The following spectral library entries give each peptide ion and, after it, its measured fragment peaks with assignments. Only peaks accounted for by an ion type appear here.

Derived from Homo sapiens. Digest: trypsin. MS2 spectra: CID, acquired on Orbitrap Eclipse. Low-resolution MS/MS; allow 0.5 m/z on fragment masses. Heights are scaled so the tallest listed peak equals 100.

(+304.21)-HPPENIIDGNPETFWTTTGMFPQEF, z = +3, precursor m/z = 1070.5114
520.25; 15 y4
553.46; 7 b7++
610.97; 4 b8++
667.29; 13 y5
668.31; 4 y5 isotope
696.53; 25 b10++
736.04; 11 b11-H2O++
809.65; 13 b12++
855.39; 5 y7
856.41; 3 y7 isotope
860.13; 17 b13++
924.63; 16 b14-H2O++
933.65; 26 b14++
956.44; 4 y8
957.46; 3 y8 isotope
1026.79; 32 b15++
1039.47; 5 y9-H2O
1057.51; 4 y9
1127.74; 4 b17++
1158.50; 11 y10
1159.55; 4 y10 isotope
1178.29; 12 b18++
1263.23; 3 b20-H2O++
1272.35; 48 b20++
1344.50; 12 y11
1345.87; 100 b21++
1470.76; 3 b11-H2O
1491.76; 6 y12
1818.76; 6 y15
1819.74; 6 y15 isotope
How sure: 0.99

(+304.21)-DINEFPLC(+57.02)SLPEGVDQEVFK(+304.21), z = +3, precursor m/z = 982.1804
451.31; 38 y1
567.45; 20 b7++
598.37; 47 y2
647.50; 17 b3 or b8++
697.44; 23 y3
726.49; 100 y10++
738.52; 33 b10-H2O++
776.40; 24 b4
782.77; 15 y11++
826.51; 22 y4
923.44; 87 b5
924.49; 36 b5 isotope
1011.68; 31 y15++
1069.56; 26 y6
1124.71; 25 b17++
1133.61; 17 b7
1174.18; 24 b18++
1247.82; 27 b19++
1451.78; 62 y10
1452.75; 27 y10 isotope
1493.68; 71 b10
1494.74; 47 b10 isotope
How sure: 0.99